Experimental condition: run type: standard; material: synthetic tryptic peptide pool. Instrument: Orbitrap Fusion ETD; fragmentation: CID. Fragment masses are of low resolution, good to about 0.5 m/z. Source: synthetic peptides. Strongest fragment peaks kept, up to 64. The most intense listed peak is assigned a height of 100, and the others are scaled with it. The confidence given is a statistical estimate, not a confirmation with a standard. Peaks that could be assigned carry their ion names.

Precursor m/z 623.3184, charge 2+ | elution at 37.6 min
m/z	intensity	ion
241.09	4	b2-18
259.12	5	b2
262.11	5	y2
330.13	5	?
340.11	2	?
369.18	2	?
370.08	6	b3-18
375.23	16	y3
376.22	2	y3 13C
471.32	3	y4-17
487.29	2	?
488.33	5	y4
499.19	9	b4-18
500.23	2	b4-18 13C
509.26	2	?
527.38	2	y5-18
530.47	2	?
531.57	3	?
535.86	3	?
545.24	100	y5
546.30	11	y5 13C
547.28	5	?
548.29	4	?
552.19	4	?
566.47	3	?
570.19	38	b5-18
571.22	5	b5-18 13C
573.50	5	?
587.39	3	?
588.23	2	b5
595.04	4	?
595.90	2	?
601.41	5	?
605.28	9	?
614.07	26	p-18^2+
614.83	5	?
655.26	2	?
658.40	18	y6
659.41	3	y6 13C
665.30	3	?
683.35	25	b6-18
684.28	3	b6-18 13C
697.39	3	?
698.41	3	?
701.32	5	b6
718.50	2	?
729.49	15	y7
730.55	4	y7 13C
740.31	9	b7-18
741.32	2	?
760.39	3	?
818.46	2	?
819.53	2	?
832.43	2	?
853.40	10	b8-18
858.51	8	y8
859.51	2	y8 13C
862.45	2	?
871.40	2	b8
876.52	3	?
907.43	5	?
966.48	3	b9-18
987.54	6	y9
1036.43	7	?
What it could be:
1) EEEEAIGLLDK, 99%
Mods: none | Molecular formula: C53H88N12O22 | Theoretical neutral mass: 1244.6136 Da | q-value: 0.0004 | Order taken from the database: D10-K11